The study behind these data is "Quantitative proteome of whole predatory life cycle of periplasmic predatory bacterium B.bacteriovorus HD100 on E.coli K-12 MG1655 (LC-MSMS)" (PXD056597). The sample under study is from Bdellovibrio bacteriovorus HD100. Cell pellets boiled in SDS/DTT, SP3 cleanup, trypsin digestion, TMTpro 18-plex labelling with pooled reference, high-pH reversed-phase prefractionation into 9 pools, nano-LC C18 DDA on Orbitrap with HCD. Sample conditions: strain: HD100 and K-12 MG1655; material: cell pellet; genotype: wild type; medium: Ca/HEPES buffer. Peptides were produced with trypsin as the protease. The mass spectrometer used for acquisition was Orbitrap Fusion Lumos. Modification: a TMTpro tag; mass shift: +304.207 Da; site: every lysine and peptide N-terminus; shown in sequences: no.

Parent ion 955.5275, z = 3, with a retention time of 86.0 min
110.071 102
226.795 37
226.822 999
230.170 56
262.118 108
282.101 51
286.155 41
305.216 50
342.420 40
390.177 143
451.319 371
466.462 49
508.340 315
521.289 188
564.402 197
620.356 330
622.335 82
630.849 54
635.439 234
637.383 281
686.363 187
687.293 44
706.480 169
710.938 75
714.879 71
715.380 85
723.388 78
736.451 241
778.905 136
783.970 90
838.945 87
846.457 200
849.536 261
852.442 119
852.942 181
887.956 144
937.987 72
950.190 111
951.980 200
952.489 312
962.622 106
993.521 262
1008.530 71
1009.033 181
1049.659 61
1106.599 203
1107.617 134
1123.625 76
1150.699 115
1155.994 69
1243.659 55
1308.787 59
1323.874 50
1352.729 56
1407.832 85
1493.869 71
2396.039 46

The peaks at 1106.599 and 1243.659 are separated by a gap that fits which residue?
Peak-to-peak difference 137.060; matches histidine (H), residue mass 137.059.

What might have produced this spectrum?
{"SEVPEFLHQGQFAQLLVEGK": "99%"}

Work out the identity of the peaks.
| m/z | ion |
|---|---|
| 451.32 | y(1) |
| 620.36 | b(3) |
| 508.34 | y(2) |
| 952.49 | b(14)^2 isotope |
| 637.38 | y(3) |
| 993.52 | b(6) |
| 849.54 | y(5) |
| 736.45 | y(4) |
| 1106.60 | b(7) |
| 846.46 | b(5) |
| 951.98 | b(14)^2 |
| 521.29 | b(2) |
| 686.36 | b(9)^2 |
| 852.94 | b(12)^2 isotope |
| 887.96 | b(13)^2 |
| 778.91 | b(11)^2 |
| 852.44 | b(12)^2 |
| 962.62 | y(6) |
| 110.07 | imm. H |
| 715.38 | b(10)^2 isotope |
| 622.34 | b(8)^2 |
| 714.88 | b(10)^2 |
| 1008.53 | b(15)^2 |
| 1493.87 | y(11) |
| 1308.79 | y(9) |
| 1243.66 | b(8) |
| 305.22 | whole tag |

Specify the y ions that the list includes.
y1, y2, y3, y4, y5, y6, y9 and y11.

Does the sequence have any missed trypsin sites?
Zero.

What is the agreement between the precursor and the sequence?
That is an error of -4.3 ppm, since the calculated m/z is 955.5316.